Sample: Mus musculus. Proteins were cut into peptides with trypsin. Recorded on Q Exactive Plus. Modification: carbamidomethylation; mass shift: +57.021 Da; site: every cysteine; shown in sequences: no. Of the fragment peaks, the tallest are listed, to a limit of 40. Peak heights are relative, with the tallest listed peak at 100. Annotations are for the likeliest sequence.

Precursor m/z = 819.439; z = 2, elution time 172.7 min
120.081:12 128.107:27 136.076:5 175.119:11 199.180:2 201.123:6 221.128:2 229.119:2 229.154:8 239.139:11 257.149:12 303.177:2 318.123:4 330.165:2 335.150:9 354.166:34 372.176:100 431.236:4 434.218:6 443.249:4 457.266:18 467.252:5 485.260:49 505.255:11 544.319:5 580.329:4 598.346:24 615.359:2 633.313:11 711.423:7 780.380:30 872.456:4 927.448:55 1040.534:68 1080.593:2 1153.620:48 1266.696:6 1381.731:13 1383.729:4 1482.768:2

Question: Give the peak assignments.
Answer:
120.081 → F immonium
128.107 → a1
175.119 → y1
201.123 → internal-DI-CO
229.119 → internal-DI
229.154 → a2
239.139 → b2-H2O
257.149 → b2
318.123 → y2-NH3
330.165 → internal-TDI
335.150 → y2
354.166 → b3-H2O
372.176 → b3
434.218 → y3
443.249 → internal-TDII
457.266 → a4
467.252 → b4-H2O
485.260 → b4
505.255 → y4
580.329 → b5-H2O
598.346 → b5
633.313 → y5
711.423 → b6
780.380 → y6
927.448 → y7
1040.534 → y8
1153.620 → y9
1266.696 → y10
1381.731 → y11
1482.768 → y12

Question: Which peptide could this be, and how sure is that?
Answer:
1. [+42.0106]-ITDIIIFFQAVCR | 85%

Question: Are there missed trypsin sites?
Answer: No missed cleavages.